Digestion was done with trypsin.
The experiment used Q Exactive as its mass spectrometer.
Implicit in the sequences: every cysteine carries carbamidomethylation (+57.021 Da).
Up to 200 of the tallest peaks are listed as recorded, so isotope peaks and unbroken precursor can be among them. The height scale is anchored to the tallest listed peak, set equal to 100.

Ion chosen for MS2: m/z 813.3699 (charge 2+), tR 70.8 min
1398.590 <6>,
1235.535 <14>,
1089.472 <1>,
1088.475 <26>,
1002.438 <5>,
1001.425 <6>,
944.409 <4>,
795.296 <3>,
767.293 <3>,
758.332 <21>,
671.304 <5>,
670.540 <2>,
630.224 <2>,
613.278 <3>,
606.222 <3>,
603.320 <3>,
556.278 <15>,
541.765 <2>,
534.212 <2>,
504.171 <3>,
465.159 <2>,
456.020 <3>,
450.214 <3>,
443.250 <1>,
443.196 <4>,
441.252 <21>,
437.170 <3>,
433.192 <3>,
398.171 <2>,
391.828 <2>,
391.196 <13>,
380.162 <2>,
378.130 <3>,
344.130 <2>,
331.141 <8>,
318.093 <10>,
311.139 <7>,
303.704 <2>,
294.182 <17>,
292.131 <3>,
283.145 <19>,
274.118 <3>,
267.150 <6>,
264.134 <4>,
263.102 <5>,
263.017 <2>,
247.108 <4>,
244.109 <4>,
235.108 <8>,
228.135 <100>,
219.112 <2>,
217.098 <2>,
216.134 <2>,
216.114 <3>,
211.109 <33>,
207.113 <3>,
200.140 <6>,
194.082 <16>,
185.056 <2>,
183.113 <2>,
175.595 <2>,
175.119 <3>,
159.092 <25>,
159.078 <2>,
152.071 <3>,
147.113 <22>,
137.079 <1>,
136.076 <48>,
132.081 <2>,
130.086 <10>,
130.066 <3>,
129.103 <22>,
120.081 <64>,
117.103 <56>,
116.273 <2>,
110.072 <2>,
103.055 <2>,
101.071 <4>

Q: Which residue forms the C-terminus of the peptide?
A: Lysine, K.

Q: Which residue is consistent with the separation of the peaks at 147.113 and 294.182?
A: Gap of 147.069 observed, consistent with residue mass 147.068 for phenylalanine (F).

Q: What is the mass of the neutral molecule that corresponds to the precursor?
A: The neutral mass is 1624.725 Da, from (m/z − 1.00728) × 2.

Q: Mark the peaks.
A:
b2: 228.135
Imm-F: 120.081
Imm-Y: 136.076
b2-NH3: 211.109
y9: 1088.475
Imm-W: 159.092
y1: 147.113
y1-H2O: 129.103
y3: 441.252
y6: 758.332
int(YF-CO): 283.145
y2: 294.182
y4: 556.278
y10: 1235.535
b3: 391.196
y1-NH3: 130.086
int(SDD): 318.093
int(FS): 235.108
int(SGW): 331.141
int(YF): 311.139
a2: 200.140
y11: 1398.590
y8: 1001.425
int(DF): 263.102
y5: 671.304
int(QY-CO): 264.134
int(GW): 244.109
Imm-Q: 101.071
y7: 944.409
int(WS): 274.118
int(WSDD): 504.171
int(GW-CO): 216.114
int(QY): 292.131
int(FS-CO): 207.113
int(DDF): 378.130
int(SDDF): 465.159
int(YFS): 398.171
int(FS-H2O): 217.098
int(YFS-H2O): 380.162
y9 13C: 1089.472
Imm-Y 13C: 137.079

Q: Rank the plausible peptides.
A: VQYFSGWSDDFFK (confidence 0.99)

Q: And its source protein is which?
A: Ribosomal RNA small subunit methyltransferase H (rsmH, A0A0B7GTE9, Treponema phagedenis), residues 73 to 85.

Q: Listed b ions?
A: b2 and b3.

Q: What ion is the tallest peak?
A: m/z 228.135: b2, the first 2 residues (VQ), charge 1+.

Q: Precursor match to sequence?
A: The theoretical value, m/z 813.3672, yields a relative error of +3.3 ppm.